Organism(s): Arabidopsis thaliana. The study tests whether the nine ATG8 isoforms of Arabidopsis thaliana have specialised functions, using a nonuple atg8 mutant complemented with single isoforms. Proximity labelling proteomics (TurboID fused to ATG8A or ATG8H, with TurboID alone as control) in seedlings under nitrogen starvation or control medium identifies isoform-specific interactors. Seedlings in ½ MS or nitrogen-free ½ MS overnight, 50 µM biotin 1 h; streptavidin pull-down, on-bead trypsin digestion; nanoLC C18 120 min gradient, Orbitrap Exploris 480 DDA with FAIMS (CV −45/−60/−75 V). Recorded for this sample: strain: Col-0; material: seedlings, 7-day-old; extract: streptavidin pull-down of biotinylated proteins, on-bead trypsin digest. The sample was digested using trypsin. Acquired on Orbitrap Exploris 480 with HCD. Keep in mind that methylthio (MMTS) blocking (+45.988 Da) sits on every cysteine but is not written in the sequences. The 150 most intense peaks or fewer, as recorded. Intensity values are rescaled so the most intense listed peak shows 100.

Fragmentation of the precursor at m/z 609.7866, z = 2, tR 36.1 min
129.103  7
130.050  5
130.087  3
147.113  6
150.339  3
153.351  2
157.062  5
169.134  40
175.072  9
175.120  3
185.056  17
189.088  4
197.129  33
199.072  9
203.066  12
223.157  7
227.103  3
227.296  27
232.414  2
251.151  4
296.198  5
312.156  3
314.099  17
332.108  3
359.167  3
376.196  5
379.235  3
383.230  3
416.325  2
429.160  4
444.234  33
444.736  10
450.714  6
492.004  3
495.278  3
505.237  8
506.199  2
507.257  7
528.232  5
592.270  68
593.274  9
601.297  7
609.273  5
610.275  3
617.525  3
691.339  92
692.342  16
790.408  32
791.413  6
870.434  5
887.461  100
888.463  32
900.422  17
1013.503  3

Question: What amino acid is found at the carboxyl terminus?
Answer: Residue: arginine (R).

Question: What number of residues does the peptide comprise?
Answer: Residue count: 11.

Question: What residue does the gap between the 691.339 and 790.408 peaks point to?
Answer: The interval measures 99.069 and matches valine (V), residue mass 99.068.

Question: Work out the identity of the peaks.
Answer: 169.134 = int. PV-CO, 175.072 = a2, 175.120 = y1, 185.056 = b2-H2O, 197.129 = int. PV, 203.066 = b2, 227.103 = int. EP, 296.198 = int. PVV, 314.099 = b3-H2O, 332.108 = b3, 359.167 = y3-NH3, 376.196 = y3, 383.230 = int. PVVS, 429.160 = b4, 444.234 = y8²⁺, 444.736 = y8²⁺ 13C, 505.237 = y4, 528.232 = b5, 592.270 = y5, 593.274 = y5 13C, 691.339 = y6, 692.342 = y6 13C, 790.408 = y7, 791.413 = y7 13C, 870.434 = y8-NH3, 887.461 = y8, 888.463 = y8 13C

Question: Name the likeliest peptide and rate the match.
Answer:
* DSEPVVSENSR (0.90)

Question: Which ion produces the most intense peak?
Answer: The ion observed at m/z 887.461 is y8. It represents the last 8 residues (PVVSENSR), charge 1+.